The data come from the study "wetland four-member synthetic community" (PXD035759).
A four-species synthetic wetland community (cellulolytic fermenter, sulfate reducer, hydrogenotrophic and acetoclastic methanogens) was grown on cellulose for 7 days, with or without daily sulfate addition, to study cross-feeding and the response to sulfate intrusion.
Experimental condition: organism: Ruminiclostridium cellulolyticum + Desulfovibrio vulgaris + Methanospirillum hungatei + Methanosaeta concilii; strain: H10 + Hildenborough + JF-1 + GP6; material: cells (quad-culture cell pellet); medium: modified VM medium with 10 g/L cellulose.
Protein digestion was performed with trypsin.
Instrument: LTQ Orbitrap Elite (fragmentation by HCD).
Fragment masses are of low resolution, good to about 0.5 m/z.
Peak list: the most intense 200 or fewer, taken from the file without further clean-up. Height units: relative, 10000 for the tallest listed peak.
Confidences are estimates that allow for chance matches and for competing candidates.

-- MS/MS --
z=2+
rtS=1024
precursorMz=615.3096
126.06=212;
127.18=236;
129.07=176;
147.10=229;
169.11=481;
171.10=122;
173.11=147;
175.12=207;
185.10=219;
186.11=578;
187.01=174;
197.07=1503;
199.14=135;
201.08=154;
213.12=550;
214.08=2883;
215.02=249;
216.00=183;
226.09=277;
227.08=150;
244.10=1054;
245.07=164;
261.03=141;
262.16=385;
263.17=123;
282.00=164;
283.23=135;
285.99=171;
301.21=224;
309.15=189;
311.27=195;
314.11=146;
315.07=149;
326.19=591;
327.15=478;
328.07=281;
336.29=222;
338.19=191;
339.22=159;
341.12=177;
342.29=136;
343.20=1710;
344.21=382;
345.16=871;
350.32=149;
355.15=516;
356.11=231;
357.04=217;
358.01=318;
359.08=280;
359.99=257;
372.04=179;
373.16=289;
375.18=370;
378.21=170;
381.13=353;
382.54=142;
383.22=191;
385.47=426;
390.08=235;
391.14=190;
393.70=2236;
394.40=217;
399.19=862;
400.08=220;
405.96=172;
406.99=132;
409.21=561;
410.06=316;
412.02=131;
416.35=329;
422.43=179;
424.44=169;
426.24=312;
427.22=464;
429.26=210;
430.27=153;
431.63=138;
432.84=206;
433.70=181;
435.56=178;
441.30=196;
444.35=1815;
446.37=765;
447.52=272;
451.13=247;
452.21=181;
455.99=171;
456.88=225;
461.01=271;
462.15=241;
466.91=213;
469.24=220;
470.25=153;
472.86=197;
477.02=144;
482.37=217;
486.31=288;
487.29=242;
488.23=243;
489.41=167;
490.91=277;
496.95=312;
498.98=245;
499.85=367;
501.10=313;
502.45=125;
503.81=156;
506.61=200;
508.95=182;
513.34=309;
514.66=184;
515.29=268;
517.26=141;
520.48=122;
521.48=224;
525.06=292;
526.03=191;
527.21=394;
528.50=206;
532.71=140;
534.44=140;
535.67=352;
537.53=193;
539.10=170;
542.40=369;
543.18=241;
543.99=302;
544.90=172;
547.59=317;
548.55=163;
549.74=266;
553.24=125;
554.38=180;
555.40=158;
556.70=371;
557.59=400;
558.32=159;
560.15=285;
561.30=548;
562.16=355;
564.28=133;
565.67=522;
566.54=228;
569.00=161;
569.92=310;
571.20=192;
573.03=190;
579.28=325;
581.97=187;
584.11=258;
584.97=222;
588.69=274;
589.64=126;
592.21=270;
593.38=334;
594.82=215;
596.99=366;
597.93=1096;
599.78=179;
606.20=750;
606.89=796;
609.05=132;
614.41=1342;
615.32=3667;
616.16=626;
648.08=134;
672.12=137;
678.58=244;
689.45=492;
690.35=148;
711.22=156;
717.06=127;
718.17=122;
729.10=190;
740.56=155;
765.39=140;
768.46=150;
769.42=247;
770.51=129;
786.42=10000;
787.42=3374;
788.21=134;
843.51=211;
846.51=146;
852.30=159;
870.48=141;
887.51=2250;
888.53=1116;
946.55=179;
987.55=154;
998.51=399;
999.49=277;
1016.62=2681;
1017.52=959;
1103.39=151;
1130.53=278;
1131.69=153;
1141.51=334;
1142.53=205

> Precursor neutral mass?
1228.605 Da, which is the difference m/z − 1.00728 multiplied by 2.

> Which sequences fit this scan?
VNETPQDALSR
Confidence in the match: high

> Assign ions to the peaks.
mz,ion
175.12,y1
186.11,a2
197.07,b2-NH3
214.08,b2
244.10,y2-H2O
262.16,y2
326.19,b3-NH3
343.20,b3
345.16,y6²⁺
375.18,y3
393.70,y7²⁺
416.35,a4
426.24,b4-H2O
427.22,b4-NH3
444.35,b4
446.37,y4
447.52,y4+i
561.30,y5
689.45,y6
690.35,y6+i
786.42,y7
787.42,y7+i
887.51,y8
888.53,y8+i
998.51,y9-H2O
1016.62,y9
1017.52,y9+i
1130.53,y10
1131.69,y10+i

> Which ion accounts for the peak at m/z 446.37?
What appears at m/z 446.37 is y4, namely the last 4 residues (ALSR), charge 1+.

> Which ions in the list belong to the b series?
b2, b3 and b4.

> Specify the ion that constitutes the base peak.
The peak at m/z 786.42 is y7: the last 7 residues (PQDALSR), charge 1+.